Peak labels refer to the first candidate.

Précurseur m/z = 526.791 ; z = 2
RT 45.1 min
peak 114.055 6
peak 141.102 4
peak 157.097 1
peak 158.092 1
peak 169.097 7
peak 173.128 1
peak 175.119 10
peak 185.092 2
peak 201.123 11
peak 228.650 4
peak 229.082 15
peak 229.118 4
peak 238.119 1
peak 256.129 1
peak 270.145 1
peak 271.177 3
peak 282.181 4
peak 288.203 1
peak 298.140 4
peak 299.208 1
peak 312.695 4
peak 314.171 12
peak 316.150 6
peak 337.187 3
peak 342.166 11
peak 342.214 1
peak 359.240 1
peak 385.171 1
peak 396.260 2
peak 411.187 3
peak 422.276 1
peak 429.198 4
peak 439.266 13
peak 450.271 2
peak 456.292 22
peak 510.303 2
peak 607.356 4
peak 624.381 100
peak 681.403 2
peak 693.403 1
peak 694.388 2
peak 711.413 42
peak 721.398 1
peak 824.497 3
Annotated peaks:
mz,ion
175.119,y_1
288.203,y_2
359.240,y_3
456.292,y_4
624.381,y_6
312.695,y_6++
711.413,y_7
824.497,y_8
114.055,b_1
229.082,b_2
342.166,b_3
429.198,b_4
158.092,y_1-NH3
271.177,y_2-NH3
342.214,y_3-NH3
439.266,y_4-NH3
510.303,y_5-NH3
607.356,y_6-NH3
693.403,y_7-H2O
694.388,y_7-NH3
411.187,b_4-H2O
314.171,a_3
141.102,PA-CO internal
157.097,SP-CO internal
169.097,PA internal
173.128,LS-CO internal
185.092,SP internal
201.123,LS internal
229.118,DL internal
238.119,SPA-H2O internal
256.129,SPA internal
282.181,PAL internal
298.140,DLS-H2O internal
316.150,DLS internal
337.187,PAPA internal
450.271,PAPAL internal
Candidate sequences:
1. (+42.01)-ADLSPAPALR	0.99
Monoisotopic mass: 1051.5662 Da | Share of listed intensity explained: 96% | Bonds covered: 8 of 9 | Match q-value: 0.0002 | Protein: LysM and putative peptidoglycan-binding domain-containing protein 2 (Lysmd2, Q9D7V2) | Protein positions: 2-11 | Residues whose order the peaks leave open: P5-A6

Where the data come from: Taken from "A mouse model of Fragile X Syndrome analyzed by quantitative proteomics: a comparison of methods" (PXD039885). The sample derives from Mus musculus. Peptides were generated by digestion with trypsin. Spectra from Orbitrap Eclipse, fragmentation method HCD.